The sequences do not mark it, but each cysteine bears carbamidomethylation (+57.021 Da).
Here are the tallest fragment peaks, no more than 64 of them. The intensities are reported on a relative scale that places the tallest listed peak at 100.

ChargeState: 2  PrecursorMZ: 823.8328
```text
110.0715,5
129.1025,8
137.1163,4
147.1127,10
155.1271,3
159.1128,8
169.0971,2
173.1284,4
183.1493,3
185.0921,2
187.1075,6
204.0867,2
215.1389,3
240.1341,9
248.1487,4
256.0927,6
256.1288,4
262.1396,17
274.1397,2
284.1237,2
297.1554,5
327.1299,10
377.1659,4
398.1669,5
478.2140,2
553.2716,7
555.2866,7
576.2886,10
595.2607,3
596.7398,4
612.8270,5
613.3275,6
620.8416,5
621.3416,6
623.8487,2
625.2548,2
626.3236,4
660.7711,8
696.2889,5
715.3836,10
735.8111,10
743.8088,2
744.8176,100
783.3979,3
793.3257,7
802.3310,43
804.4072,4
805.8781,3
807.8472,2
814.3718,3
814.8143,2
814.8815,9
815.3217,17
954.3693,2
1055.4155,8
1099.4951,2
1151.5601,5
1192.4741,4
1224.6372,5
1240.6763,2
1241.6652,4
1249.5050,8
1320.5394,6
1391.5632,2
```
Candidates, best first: {"(carb)-DPAAGHTEESMTDDK": 0.99}
Mods: carbamylation on the N-terminus
Molecular formula: C64H99N19O30S
Precursor error: -0.9 ppm
Share of listed intensity explained: 56%
From protein: Proliferation marker protein Ki-67 (MKI67, P46013)
Precursor neutral mass: 1645.651 Da
Order not shown by the fragments: S10-M11
Fragment ions: y1 +K at 147.1127, y2 +D at 262.1396, y3 +D at 377.1659, y4 +T at 478.2140, y6 +SM at 696.2889, y8 +EE at 954.3693, y9 +T at 1055.4155, y10 +H at 1192.4741, y10^2 at 596.7398, y11 +G at 1249.5050, y11^2 at 625.2548, y12 +A at 1320.5394, y12^2 at 660.7711, y13 +A at 1391.5632, y14^2 +P at 744.8176, b2 +(carb)-DP at 256.0927, b3 +A at 327.1299, b4 +A at 398.1669, y1-18 at 129.1025, y14-18^2 at 735.8111, p-17^2 at 815.3217, internal-PA at 169.0971, internal-PAA at 240.1341, internal-PAAG at 297.1554, imm(H) at 110.0715

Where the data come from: Organism: Homo sapiens. Protease: trypsin. MS2 fragmentation method: HCD.